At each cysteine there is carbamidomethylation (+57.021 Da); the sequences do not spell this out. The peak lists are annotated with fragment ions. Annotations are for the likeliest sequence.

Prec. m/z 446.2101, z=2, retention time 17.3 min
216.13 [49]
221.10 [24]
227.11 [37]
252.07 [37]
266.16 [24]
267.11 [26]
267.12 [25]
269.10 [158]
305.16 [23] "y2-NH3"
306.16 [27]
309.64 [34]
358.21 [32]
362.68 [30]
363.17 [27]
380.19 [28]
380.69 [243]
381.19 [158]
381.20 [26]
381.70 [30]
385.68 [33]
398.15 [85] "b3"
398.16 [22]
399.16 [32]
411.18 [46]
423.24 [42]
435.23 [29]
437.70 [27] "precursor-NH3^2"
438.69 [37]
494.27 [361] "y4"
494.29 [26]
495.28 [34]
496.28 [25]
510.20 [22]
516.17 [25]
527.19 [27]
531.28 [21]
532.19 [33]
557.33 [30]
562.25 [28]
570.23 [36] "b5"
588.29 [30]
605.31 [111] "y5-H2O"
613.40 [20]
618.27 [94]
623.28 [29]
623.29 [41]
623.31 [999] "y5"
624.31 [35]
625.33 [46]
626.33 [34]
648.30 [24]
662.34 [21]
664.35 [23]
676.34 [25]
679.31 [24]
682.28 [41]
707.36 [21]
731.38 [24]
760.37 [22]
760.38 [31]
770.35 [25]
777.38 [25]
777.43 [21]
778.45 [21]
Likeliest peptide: HMETAFR (uncertain, 60%); or MHETAFR (outside chance, 10%); or another sequence or form (outside chance, 30%)
The order of two neighbouring residues is in doubt.
Measured neutral mass: 890.406 Da

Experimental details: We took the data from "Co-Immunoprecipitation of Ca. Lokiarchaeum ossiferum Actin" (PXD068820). Source organism: Candidatus Lokiarchaeum ossiferum. Recorded for this sample: material: formaldehyde-crosslinked cell lysate; treatment: anti-Lokiactin antibody pull-down; extract: immunoprecipitation, on-bead digest. Protease: trypsin. The instrument was timsTOF HT.